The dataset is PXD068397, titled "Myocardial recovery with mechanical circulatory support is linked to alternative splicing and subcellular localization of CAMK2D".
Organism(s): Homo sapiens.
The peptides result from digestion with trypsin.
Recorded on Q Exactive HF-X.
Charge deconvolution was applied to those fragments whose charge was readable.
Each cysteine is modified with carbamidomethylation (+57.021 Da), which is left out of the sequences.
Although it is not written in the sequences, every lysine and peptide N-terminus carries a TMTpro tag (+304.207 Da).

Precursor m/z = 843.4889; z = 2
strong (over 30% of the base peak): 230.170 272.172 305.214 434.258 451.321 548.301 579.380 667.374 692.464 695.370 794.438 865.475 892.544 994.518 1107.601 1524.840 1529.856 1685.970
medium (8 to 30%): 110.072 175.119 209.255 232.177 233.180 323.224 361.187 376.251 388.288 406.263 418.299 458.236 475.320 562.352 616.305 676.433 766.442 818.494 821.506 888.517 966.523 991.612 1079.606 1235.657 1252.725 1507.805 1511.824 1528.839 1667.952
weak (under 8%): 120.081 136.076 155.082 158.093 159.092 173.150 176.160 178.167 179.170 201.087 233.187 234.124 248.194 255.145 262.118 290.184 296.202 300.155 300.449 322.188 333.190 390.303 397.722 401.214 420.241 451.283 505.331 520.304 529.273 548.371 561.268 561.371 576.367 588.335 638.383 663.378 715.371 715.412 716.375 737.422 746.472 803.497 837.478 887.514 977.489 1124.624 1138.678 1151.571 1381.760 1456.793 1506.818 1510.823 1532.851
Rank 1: ENFVAEIQK
Probability: 99%
Could also be: nothing close
Mods: only the fixed ones; Calculated mass: 1684.9645 Da; Error: -0.8 ppm; Matched intensity: 62%; Bond coverage: 8 of 8; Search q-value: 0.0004; Order taken from the database: none
Peak assignments: 451.321: y1 | 579.380: y2 | 692.464: y3 | 821.506: y4 | 892.544: y5 | 991.612: y6 | 1138.678: y7 | 1252.725: y8 | 434.258: b1 | 548.301: b2 | 695.370: b3 | 794.438: b4 | 865.475: b5 | 994.518: b6 | 1107.601: b7 | 1235.657: b8 | 561.371: y2-H2O | 562.352: y2-NH3 | 803.497: y4-H2O | 977.489: b6-NH3 | 406.263: a1 | 520.304: a2 | 667.374: a3 | 766.442: a4 | 837.478: a5 | 966.523: a6 | 1079.606: a7 | 1685.970: p | 201.087: int AE | 234.124: int NF-CO | 262.118: int NF | 300.155: int VAE | 361.187: int NFV | 120.081: imm(F) | 305.214: tag ion